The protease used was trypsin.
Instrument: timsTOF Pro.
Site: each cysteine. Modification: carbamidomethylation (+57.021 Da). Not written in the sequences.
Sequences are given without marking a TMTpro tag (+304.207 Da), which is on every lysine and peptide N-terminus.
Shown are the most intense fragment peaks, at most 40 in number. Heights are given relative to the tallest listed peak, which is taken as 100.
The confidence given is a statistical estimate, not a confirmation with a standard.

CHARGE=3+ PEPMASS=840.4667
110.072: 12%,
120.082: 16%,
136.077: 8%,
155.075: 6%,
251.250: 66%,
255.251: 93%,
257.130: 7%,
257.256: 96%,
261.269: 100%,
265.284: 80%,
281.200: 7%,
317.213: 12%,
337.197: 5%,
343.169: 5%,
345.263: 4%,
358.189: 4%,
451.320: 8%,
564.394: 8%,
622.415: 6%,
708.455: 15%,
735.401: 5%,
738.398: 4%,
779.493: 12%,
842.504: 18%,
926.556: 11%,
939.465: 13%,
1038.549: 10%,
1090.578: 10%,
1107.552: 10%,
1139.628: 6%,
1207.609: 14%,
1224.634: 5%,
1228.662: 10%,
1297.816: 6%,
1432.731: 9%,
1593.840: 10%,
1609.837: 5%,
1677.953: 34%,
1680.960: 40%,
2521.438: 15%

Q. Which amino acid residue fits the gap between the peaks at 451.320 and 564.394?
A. Between the peaks lies a gap of 113.074, matching leucine or isoleucine (L/I), for which the residue mass is 113.084.

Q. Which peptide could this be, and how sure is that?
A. SSATSSNVSVLQQFASGLK
Certainty: near certain

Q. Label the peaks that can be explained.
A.
y13-NH3: 1677.953
Imm-F: 120.082
y4: 708.455
b10-NH3: 1207.609
b7: 939.465
y5: 779.493
y6: 926.556
b9-H2O: 1107.552
b8: 1038.549
b13: 1593.840
y1: 451.320
y2: 564.394
b10: 1224.634
b5: 738.398

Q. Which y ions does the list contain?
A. y1, y2, y4, y5 and y6.